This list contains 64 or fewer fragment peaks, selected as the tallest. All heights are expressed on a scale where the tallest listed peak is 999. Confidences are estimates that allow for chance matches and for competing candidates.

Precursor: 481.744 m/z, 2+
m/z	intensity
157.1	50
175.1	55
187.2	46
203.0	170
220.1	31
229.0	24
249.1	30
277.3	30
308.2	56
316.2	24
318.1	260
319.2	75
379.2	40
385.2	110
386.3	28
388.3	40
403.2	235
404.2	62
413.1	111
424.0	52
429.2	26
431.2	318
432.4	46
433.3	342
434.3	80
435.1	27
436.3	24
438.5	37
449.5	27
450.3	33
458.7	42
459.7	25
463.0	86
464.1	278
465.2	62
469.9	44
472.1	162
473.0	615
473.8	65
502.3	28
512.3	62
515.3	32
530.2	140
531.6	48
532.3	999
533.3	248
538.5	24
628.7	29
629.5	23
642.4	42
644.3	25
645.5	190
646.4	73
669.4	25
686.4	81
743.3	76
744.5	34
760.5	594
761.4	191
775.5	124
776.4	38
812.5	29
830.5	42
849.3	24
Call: SDDIVNTAK, almost certain
Modifications: none
Chemical formula: C39H67N11O17
Calculated mass: 961.4716 Da
Intensity explained: 68%
Bond coverage: 5 of 8
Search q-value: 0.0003
Protein's organism: Clostridioides difficile
Residues the ladder does not order: S1-D2, T7-K9
Assignments:
m/z 175.1: a_2
m/z 203.0: b_2
m/z 318.1: b_3
m/z 319.2: y_3
m/z 403.2: a_4
m/z 413.1: b_4-H2O
m/z 431.2: b_4
m/z 433.3: y_4
m/z 434.3: y_4 isotope
m/z 473.0: p-H2O^2
m/z 512.3: b_5-H2O
m/z 515.3: y_5-NH3
m/z 530.2: b_5
m/z 532.3: y_5
m/z 533.3: y_5 isotope
m/z 644.3: b_6
m/z 645.5: y_6
m/z 646.4: y_6 isotope
m/z 760.5: y_7
m/z 761.4: y_7 isotope

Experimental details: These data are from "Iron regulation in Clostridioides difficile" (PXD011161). Sample species: Clostridioides difficile 050-P50-2011. Sample details: material: cells (cytoplasmic proteome); genotype: wild type; treatment: high iron; dose: 15 µM iron; time: exponential growth phase; medium: Clostridium difficile minimal medium (CDMM). Enzymatic digestion was performed using trypsin. Measured on LTQ Orbitrap Elite (CID). Fragments were measured at unit resolution, so match them within 0.5 m/z.